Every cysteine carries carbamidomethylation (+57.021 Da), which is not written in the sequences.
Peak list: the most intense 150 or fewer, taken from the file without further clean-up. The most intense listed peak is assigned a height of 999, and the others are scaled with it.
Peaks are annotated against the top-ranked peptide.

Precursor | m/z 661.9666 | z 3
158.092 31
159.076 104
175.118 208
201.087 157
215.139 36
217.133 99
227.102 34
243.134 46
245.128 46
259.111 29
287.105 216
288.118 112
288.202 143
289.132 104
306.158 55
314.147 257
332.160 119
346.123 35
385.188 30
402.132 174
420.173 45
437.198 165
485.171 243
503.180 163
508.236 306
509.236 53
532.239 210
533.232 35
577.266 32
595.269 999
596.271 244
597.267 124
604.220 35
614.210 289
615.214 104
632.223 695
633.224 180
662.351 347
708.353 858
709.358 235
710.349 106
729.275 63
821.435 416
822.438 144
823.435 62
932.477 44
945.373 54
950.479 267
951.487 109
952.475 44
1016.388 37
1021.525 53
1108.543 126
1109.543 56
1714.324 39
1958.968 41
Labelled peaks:
158.09: y1-NH3
159.08: int SA
175.12: y1
201.09: int AE
215.14: int EL-CO
217.13: int PF-CO
227.10: int EP
243.13: int EL
245.13: int PF
259.11: a2
287.11: b2
288.12: int SAE
289.13: y2-NH3
306.16: y2
314.15: int PFS-H2O
332.16: int PFS
346.12: int EDT
402.13: b3
420.17: y3-NH3
437.20: y3
485.17: b4-H2O
503.18: b4
508.24: y4
509.24: y4 isotope
532.24: int PFSAE
595.27: y5
596.27: y5 isotope
614.21: b5-H2O
615.21: b5-H2O isotope
632.22: b5
633.22: b5 isotope
708.35: y6
709.36: y6 isotope
729.28: b6
821.44: y7
822.44: y7 isotope
823.44: y7 2nd isotope
945.37: b8-H2O
950.48: y8
951.49: y8 isotope
1108.54: y10
1109.54: y10 isotope
Assignment: [Delta:H(2)C(2)]-MEDTEPFSAELLSAMMR (90%)
Mods: an acetaldehyde adduct on the N-terminus
Calculated monoisotopic mass: 1982.8788 Da
Cleavages seen: 14 of 16
From protein: Guanine nucleotide-binding protein G(o) subunit alpha (Gnao1, P18872)
Protein's organism: Mus musculus
Measured neutral mass: 1982.878 Da
Order taken from the database: M1-E2, S8-A9

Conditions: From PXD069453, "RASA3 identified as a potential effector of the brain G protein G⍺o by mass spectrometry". In terms of species, the sample is from Mus musculus. The sample: material: whole brain lysate immunoprecipitate; treatment: anti-Gαo IP, GDP; dose: 100 µM nucleotide; extract: gel plug in-gel tryptic digest. The peptides come from proteins digested with trypsin. The measurements were made on Q Exactive Plus.